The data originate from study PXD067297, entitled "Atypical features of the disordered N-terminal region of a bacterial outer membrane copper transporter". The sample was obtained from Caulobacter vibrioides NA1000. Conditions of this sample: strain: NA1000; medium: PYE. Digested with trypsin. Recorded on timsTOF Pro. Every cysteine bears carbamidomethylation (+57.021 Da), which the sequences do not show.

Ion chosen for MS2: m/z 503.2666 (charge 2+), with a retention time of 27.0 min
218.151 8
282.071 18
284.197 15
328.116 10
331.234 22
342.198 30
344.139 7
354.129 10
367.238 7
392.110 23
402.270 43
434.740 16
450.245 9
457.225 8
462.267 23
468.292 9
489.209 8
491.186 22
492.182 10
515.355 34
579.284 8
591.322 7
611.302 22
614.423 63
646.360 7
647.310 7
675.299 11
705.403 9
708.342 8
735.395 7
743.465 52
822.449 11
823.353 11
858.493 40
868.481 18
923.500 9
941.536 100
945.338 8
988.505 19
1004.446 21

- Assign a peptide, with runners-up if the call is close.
  M(ox)DEVIAIAK - almost certain

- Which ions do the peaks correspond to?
  218.151: y2; 284.197: VIA internal; 328.116: b3-CH4SO; 331.234: y3; 392.110: b3; 402.270: y4; 491.186: b4; 515.355: y5; 611.302: b6-CH4SO; 614.423: y6; 647.310: a6; 675.299: b6; 743.465: y7; 858.493: y8

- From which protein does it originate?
  Aldehyde dehydrogenase (CCNA_00424, A0A0H3C6U9), residues 292 to 300.

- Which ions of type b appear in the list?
  b3, b4 and b6.